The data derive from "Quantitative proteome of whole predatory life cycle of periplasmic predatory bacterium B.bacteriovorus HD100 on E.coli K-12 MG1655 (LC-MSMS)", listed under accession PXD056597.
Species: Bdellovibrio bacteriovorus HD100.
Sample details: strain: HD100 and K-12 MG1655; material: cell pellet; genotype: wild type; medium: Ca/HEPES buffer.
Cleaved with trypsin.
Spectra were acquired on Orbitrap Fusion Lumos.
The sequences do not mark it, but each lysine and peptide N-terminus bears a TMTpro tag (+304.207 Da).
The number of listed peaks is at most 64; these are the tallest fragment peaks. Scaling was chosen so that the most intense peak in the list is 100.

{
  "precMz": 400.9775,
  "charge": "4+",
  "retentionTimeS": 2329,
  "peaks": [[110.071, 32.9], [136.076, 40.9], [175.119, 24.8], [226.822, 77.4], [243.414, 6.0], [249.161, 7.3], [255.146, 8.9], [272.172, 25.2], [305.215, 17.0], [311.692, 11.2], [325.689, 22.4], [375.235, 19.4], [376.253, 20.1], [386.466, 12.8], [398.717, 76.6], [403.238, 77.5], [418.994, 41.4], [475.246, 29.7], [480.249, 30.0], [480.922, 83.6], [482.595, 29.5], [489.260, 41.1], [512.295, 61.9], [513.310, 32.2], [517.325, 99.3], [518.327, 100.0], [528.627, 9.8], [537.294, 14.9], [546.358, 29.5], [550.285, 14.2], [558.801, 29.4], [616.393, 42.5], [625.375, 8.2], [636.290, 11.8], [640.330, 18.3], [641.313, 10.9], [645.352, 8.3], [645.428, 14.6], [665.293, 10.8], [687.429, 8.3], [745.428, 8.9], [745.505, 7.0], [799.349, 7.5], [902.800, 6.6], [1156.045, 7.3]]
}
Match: YRGDYLTRPR
How sure: 0.99
Could also be: -
Mass error: +0.2 ppm; Cleavages seen: 5 of 9; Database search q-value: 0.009; Protein: Hypothetical Membrane Spanning Protein (Bd0592, Q6MQ88); Location: 37-46; Protein's organism: Bdellovibrio bacteriovorus; Neutral mass: 1599.881 Da; Residues whose order the peaks leave open: Y1-R2, G3-D4, L6-R8
Fragment matches:
403.238,y6++
398.717,b4++
512.295,y4-NH3
489.260,y8++
136.076,imm Y
480.249,b5++
558.801,y9-NH3++
272.172,y2
175.119,y1
305.215,cleaved tag
255.146,y2-NH3
625.375,y5-NH3